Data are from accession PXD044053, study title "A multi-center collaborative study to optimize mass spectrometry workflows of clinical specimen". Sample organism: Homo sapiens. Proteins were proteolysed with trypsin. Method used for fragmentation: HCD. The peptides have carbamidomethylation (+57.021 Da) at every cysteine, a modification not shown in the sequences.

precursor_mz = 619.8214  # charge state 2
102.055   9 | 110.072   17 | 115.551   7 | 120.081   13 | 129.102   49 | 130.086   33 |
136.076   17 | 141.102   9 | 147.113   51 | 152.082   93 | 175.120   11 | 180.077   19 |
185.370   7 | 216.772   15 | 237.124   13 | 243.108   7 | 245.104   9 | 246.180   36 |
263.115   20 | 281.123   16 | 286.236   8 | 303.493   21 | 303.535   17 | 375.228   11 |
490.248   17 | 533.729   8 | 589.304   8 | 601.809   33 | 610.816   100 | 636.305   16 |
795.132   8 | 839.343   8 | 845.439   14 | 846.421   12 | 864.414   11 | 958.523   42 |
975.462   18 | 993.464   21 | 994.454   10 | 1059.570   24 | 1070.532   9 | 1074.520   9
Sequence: [Acetyl]-HTLNQIDEVK
Posterior probability: 0.85
Mods: acetylation on the N-terminus
Monoisotopic mass: 1237.6303 Da
Share of listed intensity explained: 74%
Protein match: Alpha-2-HS-glycoprotein (AHSG, P02765)
Residues: 58-67
Neutral mass: 1237.628 Da
Labelled peaks:
m/z 102.055: immonium E
m/z 110.072: immonium H
m/z 129.102: y(1)-H2O
m/z 130.086: y(1)-NH3
m/z 147.113: y(1)
m/z 152.082: a(1)
m/z 180.077: b(1)
m/z 243.108: internal NQ
m/z 246.180: y(2)
m/z 263.115: b(2)-H2O
m/z 281.123: b(2)
m/z 375.228: y(3)
m/z 490.248: y(4)
m/z 610.816: parent-H2O++
m/z 636.305: b(5)
m/z 845.439: y(7)
m/z 846.421: b(7)-H2O
m/z 864.414: b(7)
m/z 958.523: y(8)
m/z 975.462: b(8)-H2O
m/z 993.464: b(8)
m/z 1059.570: y(9)
m/z 1074.520: b(9)-H2O